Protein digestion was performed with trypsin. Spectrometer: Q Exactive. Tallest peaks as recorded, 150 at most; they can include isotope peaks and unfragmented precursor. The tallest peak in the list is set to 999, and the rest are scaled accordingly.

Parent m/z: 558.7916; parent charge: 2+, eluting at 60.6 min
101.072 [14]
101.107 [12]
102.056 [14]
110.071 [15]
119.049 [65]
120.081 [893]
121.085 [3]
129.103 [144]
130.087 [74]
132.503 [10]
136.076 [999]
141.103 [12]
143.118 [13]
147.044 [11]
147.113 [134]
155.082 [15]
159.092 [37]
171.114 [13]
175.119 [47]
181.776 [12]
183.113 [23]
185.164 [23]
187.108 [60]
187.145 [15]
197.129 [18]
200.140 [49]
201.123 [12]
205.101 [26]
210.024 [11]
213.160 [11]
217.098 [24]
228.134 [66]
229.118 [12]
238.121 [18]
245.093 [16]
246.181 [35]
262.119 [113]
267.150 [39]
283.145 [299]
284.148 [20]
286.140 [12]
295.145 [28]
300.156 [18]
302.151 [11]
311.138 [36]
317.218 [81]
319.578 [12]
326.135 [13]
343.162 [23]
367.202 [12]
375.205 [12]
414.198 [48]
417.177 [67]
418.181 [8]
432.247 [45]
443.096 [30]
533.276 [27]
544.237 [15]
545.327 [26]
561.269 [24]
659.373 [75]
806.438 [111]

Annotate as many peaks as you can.
136.076 [imm Y], 120.081 [imm F], 283.145 [a2], 129.103 [y1-H2O], 147.113 [y1], 262.119 [int FN], 806.438 [y7], 317.218 [y3], 659.373 [y6], 130.087 [y1-NH3], 228.134 [int NL], 200.140 [int NL-CO], 414.198 [int NLDA], 432.247 [y4], 267.150 [int FF-CO], 311.138 [b2], 246.181 [y2], 295.145 [int FF], 545.327 [y5], 343.162 [int NLD], 284.148 [a2+i], 300.156 [int LDA], 143.118 [int AV-CO], 171.114 [int AV], 286.140 [int DAV], 229.118 [int LD], 201.123 [int LD-CO], 101.107 [imm K], 375.205 [int FNL], 121.085 [imm F+i]

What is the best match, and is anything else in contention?
- YFFNLDAVK, 99%

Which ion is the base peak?
The peak at m/z 136.076 is the ion imm Y, which here means the immonium ion of tyrosine.

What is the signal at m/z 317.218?
m/z 317.218 is identified as y3, representing the last 3 residues (AVK), charge 1+.